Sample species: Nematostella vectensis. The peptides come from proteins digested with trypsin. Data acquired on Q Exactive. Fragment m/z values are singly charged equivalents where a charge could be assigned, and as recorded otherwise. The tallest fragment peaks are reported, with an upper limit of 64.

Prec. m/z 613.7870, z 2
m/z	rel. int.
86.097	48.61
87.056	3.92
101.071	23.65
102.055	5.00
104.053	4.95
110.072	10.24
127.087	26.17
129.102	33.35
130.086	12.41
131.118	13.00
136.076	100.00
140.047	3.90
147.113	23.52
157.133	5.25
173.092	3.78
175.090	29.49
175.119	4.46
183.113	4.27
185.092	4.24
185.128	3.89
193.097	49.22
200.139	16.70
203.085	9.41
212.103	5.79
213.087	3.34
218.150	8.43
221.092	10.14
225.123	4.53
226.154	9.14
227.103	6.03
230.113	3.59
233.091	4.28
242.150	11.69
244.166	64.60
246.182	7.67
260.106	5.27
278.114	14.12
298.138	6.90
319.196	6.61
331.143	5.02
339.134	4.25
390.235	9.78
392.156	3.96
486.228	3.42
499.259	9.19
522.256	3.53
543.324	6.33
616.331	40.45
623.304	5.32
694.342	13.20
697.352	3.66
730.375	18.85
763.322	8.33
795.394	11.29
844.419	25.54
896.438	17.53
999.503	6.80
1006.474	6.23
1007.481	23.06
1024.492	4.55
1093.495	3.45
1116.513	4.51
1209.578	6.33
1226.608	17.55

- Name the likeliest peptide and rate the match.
  AMQTTATYDPK
Assignment confidence: 99%

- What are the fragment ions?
  101.07 (immonium Q), 104.05 (immonium M), 129.10 (y1-H2O), 130.09 (y1-NH3), 136.08 (immonium Y), 147.11 (y1), 175.09 (a2), 203.09 (b2), 226.15 (y2-H2O), 244.17 (y2), 331.14 (b3), 522.26 (y4), 623.30 (y5), 694.34 (y6), 795.39 (y7), 896.44 (y8), 1006.47 (y9-H2O), 1024.49 (y9)

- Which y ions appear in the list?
  y1, y2, y4, y5, y6, y7, y8 and y9.

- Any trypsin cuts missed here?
  There are none.

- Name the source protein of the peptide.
  Acyl-coenzyme A oxidase (NEMVEDRAFT_v1g237514, A7STV6), residues 169 to 179.